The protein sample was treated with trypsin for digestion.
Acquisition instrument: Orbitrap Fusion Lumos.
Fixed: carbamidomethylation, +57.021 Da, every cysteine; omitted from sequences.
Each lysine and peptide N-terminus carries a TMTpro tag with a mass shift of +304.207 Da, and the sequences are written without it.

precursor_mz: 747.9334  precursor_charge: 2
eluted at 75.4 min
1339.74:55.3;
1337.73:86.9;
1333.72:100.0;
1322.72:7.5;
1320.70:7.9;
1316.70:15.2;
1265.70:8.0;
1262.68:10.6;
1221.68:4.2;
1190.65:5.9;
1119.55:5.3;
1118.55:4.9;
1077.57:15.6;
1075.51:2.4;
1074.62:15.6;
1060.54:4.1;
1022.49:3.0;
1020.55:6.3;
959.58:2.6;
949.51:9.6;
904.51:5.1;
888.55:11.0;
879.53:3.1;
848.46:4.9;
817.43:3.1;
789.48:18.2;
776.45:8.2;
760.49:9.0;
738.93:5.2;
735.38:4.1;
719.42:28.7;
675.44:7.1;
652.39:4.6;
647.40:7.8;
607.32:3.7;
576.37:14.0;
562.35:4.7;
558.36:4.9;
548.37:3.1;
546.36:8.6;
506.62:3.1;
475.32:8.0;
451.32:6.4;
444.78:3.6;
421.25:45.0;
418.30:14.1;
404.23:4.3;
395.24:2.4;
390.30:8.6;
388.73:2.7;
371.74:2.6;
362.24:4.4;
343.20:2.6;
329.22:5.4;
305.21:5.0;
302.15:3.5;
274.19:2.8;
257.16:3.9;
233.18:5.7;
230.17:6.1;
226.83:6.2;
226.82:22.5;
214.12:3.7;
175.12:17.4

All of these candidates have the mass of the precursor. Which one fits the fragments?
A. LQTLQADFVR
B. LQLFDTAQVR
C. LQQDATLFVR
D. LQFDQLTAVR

Choice A (LQTLQADFVR). How many b and y ions match? 16 for A, 7 for B, 9 for C and 7 for D.

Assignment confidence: very high, 99%
Ions assigned: 175.12 is y1 | 274.19 is y2 | 421.25 is y3 | 607.32 is y5 | 735.38 is y6 | 848.46 is y7 | 949.51 is y8 | 1077.57 is y9 | 418.30 is b1 | 546.36 is b2 | 647.40 is b3 | 760.49 is b4 | 888.55 is b5 | 959.58 is b6 | 1074.62 is b7 | 1221.68 is b8 | 257.16 is y2-NH3 | 404.23 is y3-NH3 | 1060.54 is y9-NH3 | 390.30 is a1 | 738.93 is p-H2O++ | 343.20 is internal QTL | 305.21 is whole tag